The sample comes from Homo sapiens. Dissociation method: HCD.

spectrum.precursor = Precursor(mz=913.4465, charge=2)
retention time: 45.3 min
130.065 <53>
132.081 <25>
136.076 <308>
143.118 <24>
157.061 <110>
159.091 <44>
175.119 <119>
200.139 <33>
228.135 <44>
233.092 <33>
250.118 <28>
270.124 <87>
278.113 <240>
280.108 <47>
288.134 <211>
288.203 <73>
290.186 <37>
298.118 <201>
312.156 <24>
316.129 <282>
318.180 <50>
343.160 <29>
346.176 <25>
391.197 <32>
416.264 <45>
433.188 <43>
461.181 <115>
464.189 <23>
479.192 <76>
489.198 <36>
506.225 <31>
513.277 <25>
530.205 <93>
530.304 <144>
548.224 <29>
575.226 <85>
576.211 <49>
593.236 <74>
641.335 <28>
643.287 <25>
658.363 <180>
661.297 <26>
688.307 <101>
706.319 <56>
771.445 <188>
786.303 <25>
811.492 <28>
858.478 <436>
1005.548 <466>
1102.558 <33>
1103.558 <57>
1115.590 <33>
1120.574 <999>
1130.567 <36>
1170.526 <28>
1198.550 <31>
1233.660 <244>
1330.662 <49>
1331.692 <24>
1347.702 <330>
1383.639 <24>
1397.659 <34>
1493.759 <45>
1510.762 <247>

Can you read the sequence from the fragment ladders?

In neutral form, the 2+ precursor at m/z 913.4465 has a mass of 1824.878 Da.

y ions: C-terminus first, starting mass water plus a proton (19.018):
y1 175.119: +156.101 = R
y2 288.203: +113.084 = L/I
y3 416.264: +128.061 = Q
y4 530.304: +114.040 = N
y5 658.363: +128.059 = Q
y6 771.445: +113.082 = L/I
y7 858.478: +87.033 = S
y8 1005.548: +147.070 = F
y9 1120.574: +115.026 = D
y10 1233.660: +113.086 = L/I
y11 1347.702: +114.042 = N
y12 1510.762: +163.060 = Y
Intact peptide (MH+) less the final y ion: 315.12 = possibly E + W

For the b series, read from the N-terminus and start from a proton (1.007):
b2 316.129: +315.122 = possibly E + W
b3 479.192: +163.063 = Y
b4 593.236: +114.044 = N
b5 706.319: +113.083 = L/I

These singly charged ions give only part of the sequence: [315.122 Da]YNLDFSLQNQLR. Each L may be isoleucine.

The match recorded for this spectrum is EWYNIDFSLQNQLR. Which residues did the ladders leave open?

The gap of 315.122 is EW, calculated 315.122.
Total: 1824.879 Da calculated, 1824.878 Da from the precursor.

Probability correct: 0.99
What each peak is: 1120.574 (y9) | 1005.548 (y8) | 858.478 (y7) | 1347.702 (y11) | 136.076 (immonium Y) | 316.129 (b2) | 1510.762 (y12) | 1233.660 (y10) | 278.113 (internal YN) | 288.134 (a2) | 298.118 (b2-H2O) | 771.445 (y6) | 658.363 (y5) | 530.304 (y4) | 175.119 (y1) | 461.181 (b3-H2O) | 688.307 (b5-H2O) | 575.226 (b4-H2O) | 479.192 (b3) | 593.236 (b4) | 288.203 (y2) | 1103.558 (y9-NH3) | 706.319 (b5) | 576.211 (b4-NH3) | 416.264 (y3) | 159.091 (immonium W) | 228.135 (internal NI) | 200.139 (internal NI-CO) | 1102.558 (y9-H2O) | 391.197 (internal YNI) | 506.225 (internal YNID) | 343.160 (internal NID) | 641.335 (y5-NH3) | 250.118 (internal YN-CO) | 513.277 (y4-NH3)